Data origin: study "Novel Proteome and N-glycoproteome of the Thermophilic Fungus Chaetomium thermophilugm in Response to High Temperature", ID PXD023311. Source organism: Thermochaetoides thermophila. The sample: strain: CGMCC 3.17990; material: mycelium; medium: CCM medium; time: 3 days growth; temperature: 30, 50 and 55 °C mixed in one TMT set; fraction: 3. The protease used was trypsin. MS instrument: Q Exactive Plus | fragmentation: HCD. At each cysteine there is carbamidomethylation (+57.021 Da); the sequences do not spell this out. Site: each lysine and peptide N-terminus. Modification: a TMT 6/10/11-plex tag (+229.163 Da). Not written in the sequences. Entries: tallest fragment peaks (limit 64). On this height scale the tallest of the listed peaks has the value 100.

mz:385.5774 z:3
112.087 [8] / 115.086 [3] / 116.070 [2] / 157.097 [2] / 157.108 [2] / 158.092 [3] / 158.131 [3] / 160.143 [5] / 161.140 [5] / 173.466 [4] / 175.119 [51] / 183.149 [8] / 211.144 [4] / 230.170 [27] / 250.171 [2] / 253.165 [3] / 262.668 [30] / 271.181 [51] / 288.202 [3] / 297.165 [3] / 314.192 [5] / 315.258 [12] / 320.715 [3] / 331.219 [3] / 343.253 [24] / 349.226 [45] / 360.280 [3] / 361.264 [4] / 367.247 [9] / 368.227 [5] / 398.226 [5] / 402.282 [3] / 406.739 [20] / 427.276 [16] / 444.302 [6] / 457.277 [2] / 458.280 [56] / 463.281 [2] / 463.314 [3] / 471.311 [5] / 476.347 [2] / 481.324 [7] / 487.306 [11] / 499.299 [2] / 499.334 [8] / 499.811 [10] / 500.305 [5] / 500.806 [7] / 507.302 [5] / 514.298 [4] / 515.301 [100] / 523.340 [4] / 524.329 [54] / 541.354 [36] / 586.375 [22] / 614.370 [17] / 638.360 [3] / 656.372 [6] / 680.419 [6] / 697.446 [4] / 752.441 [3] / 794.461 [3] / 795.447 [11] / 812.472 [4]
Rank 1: IN[Deamidated]GVPLRR (confident)
Molecular formula: C48[13C]4H92N15[15N]O13; Intensity explained: 84%; Backbone bonds with an ion: 7 of 7; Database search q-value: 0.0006
Ions assigned:
imm(R-NH3)	112.087
int GV	157.097
y1-H2O	157.108
y1-NH3	158.092
y1	175.119
int PL-CO	183.149
int PL	211.144
tag ion	230.170
y4-NH3++	262.668
y4++	271.181
y2-NH3	314.192
a1	315.258
y5++	320.715
y2	331.219
b1	343.253
y6++	349.226
int PLR	367.247
y7-NH3++	398.226
y7++	406.739
y3-NH3	427.276
y3	444.302
b2	458.280
a3	487.306
b3	515.301
y4-NH3	524.329
y4	541.354
a4	586.375
b4	614.370
y6-NH3	680.419
y6	697.446
y7-NH3	795.447
y7	812.472